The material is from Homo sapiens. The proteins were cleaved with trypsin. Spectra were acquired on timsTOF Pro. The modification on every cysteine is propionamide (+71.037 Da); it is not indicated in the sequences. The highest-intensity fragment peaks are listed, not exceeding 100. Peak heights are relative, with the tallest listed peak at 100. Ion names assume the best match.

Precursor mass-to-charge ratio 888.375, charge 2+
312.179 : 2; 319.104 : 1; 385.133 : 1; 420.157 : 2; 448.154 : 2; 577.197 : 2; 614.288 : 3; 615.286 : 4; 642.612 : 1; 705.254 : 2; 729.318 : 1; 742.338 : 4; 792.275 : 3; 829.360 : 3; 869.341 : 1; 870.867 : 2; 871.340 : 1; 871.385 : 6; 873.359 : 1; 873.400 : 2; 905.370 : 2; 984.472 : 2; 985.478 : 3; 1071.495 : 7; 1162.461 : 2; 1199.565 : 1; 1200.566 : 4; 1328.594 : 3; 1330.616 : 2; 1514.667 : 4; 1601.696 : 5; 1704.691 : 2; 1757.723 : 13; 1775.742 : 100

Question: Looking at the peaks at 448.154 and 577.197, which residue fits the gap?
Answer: With a residue mass of 129.043, glutamate (E) matches the gap of 129.043.

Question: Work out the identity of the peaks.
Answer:
312.179: y2
614.288: y4
742.338: y5
871.385: y6
984.472: y7
1071.495: y8
1199.565: y9
1328.594: y10
729.318: y11(2+)
1514.667: y12
1601.696: y13
319.104: b3
448.154: b4
577.197: b5
705.254: b6
792.275: b7
905.370: b8
1162.461: b10
420.157: a4
1775.742: prec

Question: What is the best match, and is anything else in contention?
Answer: CSGEEQSLEQCQHR [almost certain, 99%]

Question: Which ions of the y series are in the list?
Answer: y2, y4, y5, y6, y7, y8, y9, y10, y11, y12 and y13.

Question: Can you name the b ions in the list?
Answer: b3, b4, b5, b6, b7, b8 and b10.

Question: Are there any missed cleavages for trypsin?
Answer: It has none.

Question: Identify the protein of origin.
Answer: CD5 antigen-like (CD5L, O43866), residues 315 to 328.